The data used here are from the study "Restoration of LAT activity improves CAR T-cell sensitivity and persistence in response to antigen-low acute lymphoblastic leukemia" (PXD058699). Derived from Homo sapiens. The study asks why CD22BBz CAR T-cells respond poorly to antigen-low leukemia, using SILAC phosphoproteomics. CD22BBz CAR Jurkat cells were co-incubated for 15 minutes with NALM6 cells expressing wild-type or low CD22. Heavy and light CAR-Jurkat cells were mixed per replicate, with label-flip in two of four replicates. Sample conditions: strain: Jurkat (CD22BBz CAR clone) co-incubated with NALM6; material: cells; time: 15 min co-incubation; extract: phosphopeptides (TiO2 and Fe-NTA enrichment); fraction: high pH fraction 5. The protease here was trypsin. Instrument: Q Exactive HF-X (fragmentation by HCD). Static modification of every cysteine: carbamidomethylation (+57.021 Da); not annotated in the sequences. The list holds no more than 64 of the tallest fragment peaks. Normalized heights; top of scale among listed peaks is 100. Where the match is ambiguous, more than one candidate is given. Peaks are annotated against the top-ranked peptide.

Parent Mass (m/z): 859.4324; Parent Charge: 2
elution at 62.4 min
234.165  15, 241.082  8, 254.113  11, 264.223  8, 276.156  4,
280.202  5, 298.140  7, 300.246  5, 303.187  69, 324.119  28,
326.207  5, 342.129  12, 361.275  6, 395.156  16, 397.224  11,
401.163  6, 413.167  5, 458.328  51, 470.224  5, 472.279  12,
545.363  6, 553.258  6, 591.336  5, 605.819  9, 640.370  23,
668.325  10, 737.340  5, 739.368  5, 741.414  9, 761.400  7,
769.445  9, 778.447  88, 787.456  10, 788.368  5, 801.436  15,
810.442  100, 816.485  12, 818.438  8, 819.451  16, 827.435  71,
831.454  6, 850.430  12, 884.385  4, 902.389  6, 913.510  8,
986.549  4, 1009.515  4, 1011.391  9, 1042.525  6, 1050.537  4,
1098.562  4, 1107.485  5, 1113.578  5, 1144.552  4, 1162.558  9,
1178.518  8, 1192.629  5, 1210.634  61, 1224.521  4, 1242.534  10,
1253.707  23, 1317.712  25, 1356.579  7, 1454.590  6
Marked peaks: y2 +IK(+4.03) 264.22 | y3 +P 361.28 | y4 +P 458.33 | y5 +S 545.36 | y8 +PSS 816.49 | y10 +SM(+15.99) 1050.54 | y13 +PGL 1317.71 | b2 +R(+6.02)A 234.17 | b3 +S(+79.97) 401.16 | b6 +PGL 668.33 | b8 +SM(+15.99) 902.39 | y10-CH4SO 986.55 | y13-CH4SO 1253.71 | b3-H3PO4 303.19 | b7-H2O 737.34 | b8-H2O 884.39 | b12-H3PO4 1162.56 | b12-H2O 1242.53 | p-H3PO4^2 810.44 | p-CH4SO^2 827.44 | p-H2O^2 850.43 | internal PSSSPP 553.26
Sequence: R(+6.02)AS(+79.97)PGLSM(+15.99)PSSSPPIK(+4.03) (0.99)
Modified residues: a heavy SILAC label on R1, phosphorylation on S3, oxidation on M8 and a SILAC label on K16
Monoisotopic mass: 1716.8515 Da
Matched intensity: 49%
Bonds covered: 8 of 15
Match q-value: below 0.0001
Protein match: Krueppel-like factor 3 (KLF3, P57682)
Position in protein: 90-105
Taxon: Homo sapiens
Neutral mass: 1716.850 Da
Order not fixed by the main ion series: R1-A2, P4-L6, S7-M8, P9-S11, I15-K16